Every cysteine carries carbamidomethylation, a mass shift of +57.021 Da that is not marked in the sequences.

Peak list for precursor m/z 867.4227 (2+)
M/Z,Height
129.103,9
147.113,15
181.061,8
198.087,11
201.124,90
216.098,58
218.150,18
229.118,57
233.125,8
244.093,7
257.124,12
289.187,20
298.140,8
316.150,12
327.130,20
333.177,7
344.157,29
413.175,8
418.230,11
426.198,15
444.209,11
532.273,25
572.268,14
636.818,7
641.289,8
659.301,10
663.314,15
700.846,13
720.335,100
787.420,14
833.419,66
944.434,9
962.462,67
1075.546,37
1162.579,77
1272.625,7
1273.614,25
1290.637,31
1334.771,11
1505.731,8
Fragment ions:
| m/z | ion |
|---|---|
| 147.113 | y1 +K |
| 218.150 | y2 +A |
| 289.187 | y3 +A |
| 418.230 | y4 +E |
| 532.273 | y5 +N |
| 663.314 | y6 +M |
| 720.335 | y7 +G |
| 833.419 | y8 +L |
| 962.462 | y9 +E |
| 1075.546 | y10 +L |
| 1162.579 | y11 +S |
| 1290.637 | y12 +Q |
| 1505.731 | y14 +SQ |
| 229.118 | b2 +DI |
| 316.150 | b3 +S |
| 444.209 | b4 +Q |
| 572.268 | b5 +Q |
| 659.301 | b6 +S |
| 129.103 | y1-18 |
| 1272.625 | y12-18 |
| 1273.614 | y12-17 |
| 636.818 | y12-18^2 |
| 700.846 | y13-18^2 |
| 298.140 | b3-18 |
| 426.198 | b4-18 |
| 641.289 | b6-18 |
| 201.124 | a2 |
| 198.087 | internal SQ-18 |
| 216.098 | internal SQ |
| 244.093 | internal NE |
| 257.124 | internal QQ |
| 344.157 | internal SQQ |
Rank 1: DISQQSLELGMNEAAK, probability 99%
Chemical formula: C71H120N20O28S
Calculated mass: 1732.8302 Da
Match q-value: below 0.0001
From protein: Fatty acid oxidation complex subunit alpha (fadB, Q7MZ92)
Protein's organism: Photorhabdus laumondii
Order taken from the database: D1-I2

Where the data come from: Sample species: Photorhabdus laumondii. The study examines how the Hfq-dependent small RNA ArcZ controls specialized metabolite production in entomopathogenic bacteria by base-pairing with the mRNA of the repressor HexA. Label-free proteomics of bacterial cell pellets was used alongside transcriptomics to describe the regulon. The protease here was trypsin. Recorded on Q Exactive.